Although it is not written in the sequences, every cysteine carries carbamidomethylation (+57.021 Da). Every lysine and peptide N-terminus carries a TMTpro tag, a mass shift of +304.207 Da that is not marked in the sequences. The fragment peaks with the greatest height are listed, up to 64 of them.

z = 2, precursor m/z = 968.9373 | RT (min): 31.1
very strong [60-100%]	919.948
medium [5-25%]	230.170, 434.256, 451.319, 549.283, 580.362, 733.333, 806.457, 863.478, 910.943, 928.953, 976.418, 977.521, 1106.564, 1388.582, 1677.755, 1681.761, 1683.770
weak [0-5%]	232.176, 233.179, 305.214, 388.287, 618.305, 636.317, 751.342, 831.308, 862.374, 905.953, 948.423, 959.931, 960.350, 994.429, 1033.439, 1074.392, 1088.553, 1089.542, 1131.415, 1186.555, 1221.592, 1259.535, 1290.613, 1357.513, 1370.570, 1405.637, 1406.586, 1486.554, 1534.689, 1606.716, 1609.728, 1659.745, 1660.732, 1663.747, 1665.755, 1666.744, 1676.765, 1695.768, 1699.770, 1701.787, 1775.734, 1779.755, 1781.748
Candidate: EDS[Phospho]DENGPEEK (99%)
Modifications: phosphorylation on S3; Calculated monoisotopic mass: 1935.8596 Da; Precursor mass error: +0.2 ppm; From protein: ADP-ribose glycohydrolase MACROD2 (MACROD2, A1Z1Q3); Protein positions: 256-266; Taxon: Homo sapiens; Measured neutral mass: 1935.860 Da
Ion assignments: 919.948 (precursor-H3PO4²⁺), 863.478 (y5), 451.319 (y1), 549.283 (b2), 1106.564 (y7), 733.333 (b4-H3PO4), 806.457 (y4), 1388.582 (y9), 434.256 (b1), 976.418 (b6-H3PO4), 977.521 (y6), 580.362 (y2), 618.305 (b3-H3PO4), 959.931 (precursor-H2O²⁺), 305.214 (intact tag), 1033.439 (b7-H3PO4), 1290.613 (y9-H3PO4), 1088.553 (y7-H2O), 831.308 (b4), 1221.592 (y8), 1259.535 (b9-H3PO4), 1074.392 (b6), 1405.637 (y10-H3PO4), 862.374 (b5-H3PO4), 960.350 (b5), 1131.415 (b7), 1486.554 (b10), 1089.542 (y7-NH3), 1370.570 (y9-H2O), 1357.513 (b9)

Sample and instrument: Species of origin: Homo sapiens. SDS lysis, reduction/alkylation, methanol/chloroform precipitation, Lys-C/trypsin digestion, Fe-NTA phosphopeptide enrichment, TMTpro 18plex labelling, high-pH reversed-phase fractionation into 24 fractions, LC-MS/MS on Orbitrap Ascend. Protease for the digest: trypsin. Measured on Orbitrap Ascend (HCD).